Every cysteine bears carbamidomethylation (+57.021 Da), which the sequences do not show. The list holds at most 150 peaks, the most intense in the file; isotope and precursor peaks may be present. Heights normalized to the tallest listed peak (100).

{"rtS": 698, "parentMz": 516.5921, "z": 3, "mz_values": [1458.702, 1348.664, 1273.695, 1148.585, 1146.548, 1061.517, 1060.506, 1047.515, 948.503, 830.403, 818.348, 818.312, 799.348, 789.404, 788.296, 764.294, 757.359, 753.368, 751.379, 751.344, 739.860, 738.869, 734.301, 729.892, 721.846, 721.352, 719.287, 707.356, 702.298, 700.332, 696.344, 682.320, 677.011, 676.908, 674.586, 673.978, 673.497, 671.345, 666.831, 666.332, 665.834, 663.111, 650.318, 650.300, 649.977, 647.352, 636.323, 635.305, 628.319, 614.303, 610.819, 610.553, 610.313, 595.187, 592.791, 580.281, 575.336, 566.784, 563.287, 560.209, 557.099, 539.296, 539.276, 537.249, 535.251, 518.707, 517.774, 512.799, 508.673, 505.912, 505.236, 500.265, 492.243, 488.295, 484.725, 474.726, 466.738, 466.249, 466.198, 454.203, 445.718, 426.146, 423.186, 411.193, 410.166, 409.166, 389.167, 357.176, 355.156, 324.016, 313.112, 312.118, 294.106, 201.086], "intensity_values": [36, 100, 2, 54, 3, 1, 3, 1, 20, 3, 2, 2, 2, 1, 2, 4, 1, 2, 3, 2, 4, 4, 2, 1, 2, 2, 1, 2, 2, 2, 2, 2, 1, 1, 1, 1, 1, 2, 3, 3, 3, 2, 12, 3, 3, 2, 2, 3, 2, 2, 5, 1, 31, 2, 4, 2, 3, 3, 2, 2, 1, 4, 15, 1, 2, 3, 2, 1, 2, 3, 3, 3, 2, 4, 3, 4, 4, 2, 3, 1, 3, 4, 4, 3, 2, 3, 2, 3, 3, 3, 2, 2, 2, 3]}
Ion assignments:
internal EA	201.09
b3-NH3	312.12
y9²⁺	539.28
y11²⁺	610.31
y11²⁺ 13C	610.82
y12-H2O²⁺	665.83
y12-H2O²⁺ 13C	666.33
y12-H2O²⁺ 13C2	666.83
y13²⁺	738.87
y6-NH3	789.40
y8	948.50
y10	1148.59
y12	1348.66
y13-H2O	1458.70
Match: AQEAAEAARPYSQR (near certain)
Modifications: none
Chemical formula: C64H102N22O23
Calculated monoisotopic mass: 1546.7488 Da
Mass error: +3.6 ppm
Bonds covered: 6 of 13
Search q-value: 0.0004
From protein: ATP synthase gamma chain (atpG, Q57B87)
Location: 35-48

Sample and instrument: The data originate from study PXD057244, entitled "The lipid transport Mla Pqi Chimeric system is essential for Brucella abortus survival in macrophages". organism=Brucella abortus. Protein cleavage by trypsin. The experiment used timsTOF Pro as its mass spectrometer.